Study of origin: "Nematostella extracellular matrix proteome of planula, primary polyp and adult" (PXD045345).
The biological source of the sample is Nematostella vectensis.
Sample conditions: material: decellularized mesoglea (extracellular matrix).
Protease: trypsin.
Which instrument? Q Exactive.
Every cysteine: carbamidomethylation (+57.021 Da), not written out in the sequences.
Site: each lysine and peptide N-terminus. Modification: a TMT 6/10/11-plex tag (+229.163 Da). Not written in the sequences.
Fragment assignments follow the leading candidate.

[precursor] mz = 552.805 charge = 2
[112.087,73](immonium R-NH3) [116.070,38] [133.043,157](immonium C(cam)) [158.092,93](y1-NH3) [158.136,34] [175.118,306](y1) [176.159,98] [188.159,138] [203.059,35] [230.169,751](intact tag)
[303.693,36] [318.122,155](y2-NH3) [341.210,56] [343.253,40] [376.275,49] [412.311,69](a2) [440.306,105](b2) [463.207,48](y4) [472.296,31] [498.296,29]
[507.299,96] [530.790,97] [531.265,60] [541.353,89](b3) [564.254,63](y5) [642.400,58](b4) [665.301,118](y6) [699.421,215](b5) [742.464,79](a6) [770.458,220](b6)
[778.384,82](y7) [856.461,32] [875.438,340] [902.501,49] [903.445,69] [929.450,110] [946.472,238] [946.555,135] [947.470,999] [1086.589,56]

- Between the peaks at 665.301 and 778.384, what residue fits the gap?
  Gap of 113.083 observed, consistent with residue mass 113.084 for leucine or isoleucine (L/I).

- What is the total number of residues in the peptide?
  Its length is 8 residues.

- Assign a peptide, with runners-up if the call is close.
  PLTTGACR
Certainty: confident
Next best: none in contention

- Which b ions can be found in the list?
  b2, b3, b4, b5 and b6.

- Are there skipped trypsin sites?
  Missed sites: 0.

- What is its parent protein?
  Laminin subunit beta-1 (NEMVEDRAFT_v1g187372, A7S9X8), residues 619 to 626.